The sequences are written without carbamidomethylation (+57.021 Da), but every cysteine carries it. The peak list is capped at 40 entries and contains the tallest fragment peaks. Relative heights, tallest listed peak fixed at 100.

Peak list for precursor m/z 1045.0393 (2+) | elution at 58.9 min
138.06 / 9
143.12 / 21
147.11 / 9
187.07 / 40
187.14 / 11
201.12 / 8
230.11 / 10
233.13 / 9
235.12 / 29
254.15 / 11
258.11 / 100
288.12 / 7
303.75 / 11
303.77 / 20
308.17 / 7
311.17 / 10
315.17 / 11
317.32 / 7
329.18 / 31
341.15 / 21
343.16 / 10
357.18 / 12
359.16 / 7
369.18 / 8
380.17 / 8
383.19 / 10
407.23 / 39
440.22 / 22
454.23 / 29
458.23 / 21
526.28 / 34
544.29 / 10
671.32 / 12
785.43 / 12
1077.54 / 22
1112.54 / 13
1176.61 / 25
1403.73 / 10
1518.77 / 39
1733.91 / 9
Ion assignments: 147.11 (y(1)), 407.23 (y(3)), 544.29 (y(4)), 785.43 (y(7)), 1077.54 (y(9)), 1176.61 (y(10)), 1403.73 (y(13)), 1518.77 (y(14)), 187.07 (b(2)), 258.11 (b(3)), 357.18 (b(4)), 458.23 (b(5)), 526.28 (y(4)-H2O), 440.22 (b(5)-H2O), 230.11 (a(3)), 329.18 (a(4)), 201.12 (VT internal), 235.12 (HP internal), 308.17 (GLH internal), 343.16 (LDGG internal)
Top candidate: ADAVTLDGGLVYEAGLHPYK (firm)
PTMs: none; Chemical formula: C95H145N23O30; Calculated monoisotopic mass: 2088.0528 Da; Precursor error: +5.4 ppm; Share of listed intensity explained: 67%; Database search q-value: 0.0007; Protein: Lactotransferrin (LTF, O77811); Taxon: Equus caballus

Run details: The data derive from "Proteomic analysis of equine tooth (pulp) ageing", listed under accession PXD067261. This sample is of Equus caballus origin. The sample: material: dental pulp of cheek tooth; extract: guanidine hydrochloride extract. Digestion: trypsin. What were the spectra measured on? Q Exactive HF.